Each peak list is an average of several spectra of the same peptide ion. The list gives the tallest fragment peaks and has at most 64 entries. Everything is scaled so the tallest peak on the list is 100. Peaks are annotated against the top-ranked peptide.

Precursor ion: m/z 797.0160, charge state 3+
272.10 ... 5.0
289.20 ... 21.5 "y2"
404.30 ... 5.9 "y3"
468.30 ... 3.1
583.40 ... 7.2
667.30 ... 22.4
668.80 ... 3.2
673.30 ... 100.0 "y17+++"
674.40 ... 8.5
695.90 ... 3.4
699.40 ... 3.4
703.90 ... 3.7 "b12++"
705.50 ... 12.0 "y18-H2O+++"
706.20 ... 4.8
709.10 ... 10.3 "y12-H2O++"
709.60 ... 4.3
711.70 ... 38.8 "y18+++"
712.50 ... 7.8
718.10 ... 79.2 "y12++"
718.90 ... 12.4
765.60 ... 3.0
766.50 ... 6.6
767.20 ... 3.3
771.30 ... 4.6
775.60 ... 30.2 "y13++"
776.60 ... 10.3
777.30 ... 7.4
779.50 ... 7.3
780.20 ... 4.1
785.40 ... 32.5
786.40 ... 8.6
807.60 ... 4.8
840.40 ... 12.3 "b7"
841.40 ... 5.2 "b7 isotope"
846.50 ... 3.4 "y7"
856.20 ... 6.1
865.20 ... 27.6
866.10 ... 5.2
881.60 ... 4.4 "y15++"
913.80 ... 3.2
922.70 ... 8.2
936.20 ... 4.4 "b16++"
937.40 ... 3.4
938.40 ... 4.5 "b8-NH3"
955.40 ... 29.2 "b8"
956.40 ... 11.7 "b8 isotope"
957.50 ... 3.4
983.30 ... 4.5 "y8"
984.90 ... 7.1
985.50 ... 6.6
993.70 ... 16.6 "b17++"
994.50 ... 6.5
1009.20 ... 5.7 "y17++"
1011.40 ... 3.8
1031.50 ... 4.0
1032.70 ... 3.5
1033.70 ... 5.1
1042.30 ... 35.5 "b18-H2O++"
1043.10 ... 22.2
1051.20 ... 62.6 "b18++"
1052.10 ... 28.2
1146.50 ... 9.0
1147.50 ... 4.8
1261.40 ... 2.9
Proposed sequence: C[+57.0215]PDVRPDDHTGRHPTEDDNR - probable, 90%
Calculated mass: 2388.0261 Da
Cleavages seen: 10 of 19
Taxon: Gallus gallus
Order not fixed by the main ion series: C1-P2, V4-R5, P6-D7, H9-R12, P14-E16, N19-R20

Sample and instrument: The sample was prepared from Gallus gallus. Fragmentation used: CID. Expect fragment mass errors of up to 0.5 m/z.